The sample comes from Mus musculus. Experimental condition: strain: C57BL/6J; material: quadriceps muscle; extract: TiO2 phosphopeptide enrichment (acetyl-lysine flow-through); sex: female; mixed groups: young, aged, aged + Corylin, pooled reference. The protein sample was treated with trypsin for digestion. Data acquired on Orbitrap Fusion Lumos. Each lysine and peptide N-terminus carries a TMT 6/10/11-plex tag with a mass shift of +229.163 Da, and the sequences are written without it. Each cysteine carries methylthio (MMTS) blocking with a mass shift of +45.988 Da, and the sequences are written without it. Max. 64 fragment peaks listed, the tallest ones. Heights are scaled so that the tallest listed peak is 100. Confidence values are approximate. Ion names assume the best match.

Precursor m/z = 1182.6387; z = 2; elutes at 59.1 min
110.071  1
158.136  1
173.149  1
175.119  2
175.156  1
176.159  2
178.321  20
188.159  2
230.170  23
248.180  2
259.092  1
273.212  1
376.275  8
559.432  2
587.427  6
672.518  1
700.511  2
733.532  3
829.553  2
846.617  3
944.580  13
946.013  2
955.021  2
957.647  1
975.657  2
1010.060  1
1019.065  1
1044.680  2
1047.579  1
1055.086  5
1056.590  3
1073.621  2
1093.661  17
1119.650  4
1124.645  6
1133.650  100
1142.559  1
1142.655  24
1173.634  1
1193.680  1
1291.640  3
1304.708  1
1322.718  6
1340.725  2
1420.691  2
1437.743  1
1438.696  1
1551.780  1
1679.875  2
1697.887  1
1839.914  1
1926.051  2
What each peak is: 230.170 -> intact tag; 376.275 -> y1; 559.432 -> a1; 587.427 -> b1; 672.518 -> a2; 700.511 -> b2; 733.532 -> y2; 829.553 -> b3; 846.617 -> y3; 944.580 -> b4; 946.013 -> b10-H3PO4^2; 957.647 -> y4-H2O; 975.657 -> y4; 1044.680 -> y5-H3PO4; 1056.590 -> b5-NH3; 1073.621 -> b5; 1124.645 -> y5-H2O; 1133.650 -> precursor-H3PO4^2; 1142.655 -> y5; 1173.634 -> precursor-H2O^2; 1193.680 -> y6-H3PO4; 1322.718 -> y7-H3PO4; 1420.691 -> y7; 1437.743 -> y8-H3PO4; 1679.875 -> y10-H3PO4
Best match: KLEDECS(ph)ELKK (99%)
Formula: C88[13C]16H179N18[15N]4O32PS2
Precursor error: -1.0 ppm
Matched intensity: 73%
Backbone bonds with an ion: 10 of 10
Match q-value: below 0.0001
Precursor neutral mass: 2363.263 Da
Order not fixed by the main ion series: none